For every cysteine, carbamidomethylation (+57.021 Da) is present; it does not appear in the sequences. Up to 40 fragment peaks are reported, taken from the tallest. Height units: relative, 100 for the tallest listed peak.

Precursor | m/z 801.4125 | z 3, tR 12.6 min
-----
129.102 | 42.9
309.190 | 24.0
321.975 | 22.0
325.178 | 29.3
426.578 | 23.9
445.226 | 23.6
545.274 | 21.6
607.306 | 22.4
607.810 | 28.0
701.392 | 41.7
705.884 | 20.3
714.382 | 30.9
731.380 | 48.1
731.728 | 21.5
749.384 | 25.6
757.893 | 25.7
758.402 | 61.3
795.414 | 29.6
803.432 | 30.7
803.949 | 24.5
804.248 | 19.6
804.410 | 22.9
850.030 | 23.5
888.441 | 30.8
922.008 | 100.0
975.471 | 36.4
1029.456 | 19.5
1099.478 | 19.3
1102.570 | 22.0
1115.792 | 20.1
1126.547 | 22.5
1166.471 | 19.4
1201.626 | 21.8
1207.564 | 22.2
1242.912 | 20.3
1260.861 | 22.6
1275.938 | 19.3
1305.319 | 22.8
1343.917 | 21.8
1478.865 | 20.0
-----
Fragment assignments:
705.884: b13-NH3(2+)
714.382: b13(2+)
749.384: b14-NH3(2+)
757.893: b14(2+)
795.414: precursor-H2O(3+)
888.441: y8
975.471: y9
1201.626: precursor(2+)
Best match: AKGPSREPQVYTLSPSAEELSR
Estimated probability: 60%
Observed mass: 2401.216 Da

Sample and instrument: Sampled organism(s): Sus scrofa domesticus. Sample conditions: strain: Large White x Landrace crossbred sows; time: day 6 after onset of estrus or insemination; method: Agilent 6550 Q-TOF, reversed-phase C18, positive ESI, auto MS/MS. The protein sample was treated with trypsin for digestion. Acquired with CID fragmentation.